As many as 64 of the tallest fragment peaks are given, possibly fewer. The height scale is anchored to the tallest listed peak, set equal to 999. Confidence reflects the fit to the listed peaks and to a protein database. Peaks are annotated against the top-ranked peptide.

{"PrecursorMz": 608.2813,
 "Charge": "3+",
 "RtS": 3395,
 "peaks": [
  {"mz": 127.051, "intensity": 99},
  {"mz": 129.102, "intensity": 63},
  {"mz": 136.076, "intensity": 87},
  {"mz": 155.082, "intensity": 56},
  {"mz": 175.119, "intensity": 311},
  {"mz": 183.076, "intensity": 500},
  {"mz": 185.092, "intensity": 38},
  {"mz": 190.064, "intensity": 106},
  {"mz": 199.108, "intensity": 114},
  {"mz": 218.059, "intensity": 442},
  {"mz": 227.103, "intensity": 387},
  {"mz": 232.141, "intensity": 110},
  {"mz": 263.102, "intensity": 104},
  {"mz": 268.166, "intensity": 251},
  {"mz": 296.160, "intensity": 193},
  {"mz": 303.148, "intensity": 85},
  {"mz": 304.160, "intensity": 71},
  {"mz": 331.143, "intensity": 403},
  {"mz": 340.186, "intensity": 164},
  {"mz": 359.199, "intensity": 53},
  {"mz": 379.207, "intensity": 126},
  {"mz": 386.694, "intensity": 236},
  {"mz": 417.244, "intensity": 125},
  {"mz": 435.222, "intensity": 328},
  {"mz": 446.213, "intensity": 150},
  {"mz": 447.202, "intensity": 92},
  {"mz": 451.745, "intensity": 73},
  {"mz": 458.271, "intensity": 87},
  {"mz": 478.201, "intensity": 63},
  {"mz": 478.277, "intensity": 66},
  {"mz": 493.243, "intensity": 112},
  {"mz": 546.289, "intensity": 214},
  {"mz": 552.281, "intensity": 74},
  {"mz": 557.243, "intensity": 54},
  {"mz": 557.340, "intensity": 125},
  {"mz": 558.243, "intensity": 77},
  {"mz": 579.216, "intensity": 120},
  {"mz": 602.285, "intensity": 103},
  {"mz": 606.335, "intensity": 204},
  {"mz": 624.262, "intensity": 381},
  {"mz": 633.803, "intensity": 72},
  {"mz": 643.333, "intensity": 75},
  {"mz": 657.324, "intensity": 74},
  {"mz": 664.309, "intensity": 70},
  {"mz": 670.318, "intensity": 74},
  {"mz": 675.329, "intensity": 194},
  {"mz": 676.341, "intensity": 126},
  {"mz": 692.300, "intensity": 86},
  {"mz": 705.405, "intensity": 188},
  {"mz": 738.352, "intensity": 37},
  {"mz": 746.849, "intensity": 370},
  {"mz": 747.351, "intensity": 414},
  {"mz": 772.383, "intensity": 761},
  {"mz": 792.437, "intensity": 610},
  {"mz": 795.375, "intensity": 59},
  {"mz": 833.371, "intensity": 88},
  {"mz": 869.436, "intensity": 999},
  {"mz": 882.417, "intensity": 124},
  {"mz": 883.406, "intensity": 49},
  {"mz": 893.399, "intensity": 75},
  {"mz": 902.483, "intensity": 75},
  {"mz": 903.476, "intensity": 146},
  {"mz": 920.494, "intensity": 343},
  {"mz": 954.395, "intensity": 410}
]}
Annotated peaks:
869.436 → y7
772.383 → y6
218.059 → b2
747.351 → y12^2+ iso1
954.395 → b8
331.143 → b3
227.103 → internal PE
624.262 → internal PEIFD(+21.98)
746.849 → y12^2+
435.222 → y7^2+
175.119 → y1
268.166 → internal GLP
386.694 → y6^2+
546.289 → y4
675.329 → y5
340.186 → internal LPE
417.244 → y3
199.108 → internal PE-28
190.064 → a2
602.285 → precursor-18^3+
303.148 → a3
670.318 → b6
657.324 → y5-18
633.803 → y10^2+
304.160 → y2
557.243 → b5
Possible sequences:
- C(+57.02)GLPEIFDPPEELER with a sodium ion in place of a proton (+21.982 Da) (unlocalised): high, 90%
Organism: Homo sapiens

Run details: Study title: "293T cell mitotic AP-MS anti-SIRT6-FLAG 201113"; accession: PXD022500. Sample source (organism): Homo sapiens. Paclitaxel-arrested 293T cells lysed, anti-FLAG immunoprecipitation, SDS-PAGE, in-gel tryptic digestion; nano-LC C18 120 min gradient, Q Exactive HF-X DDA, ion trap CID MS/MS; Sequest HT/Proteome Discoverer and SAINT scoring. Cleaved with trypsin. Fragmentation type: HCD.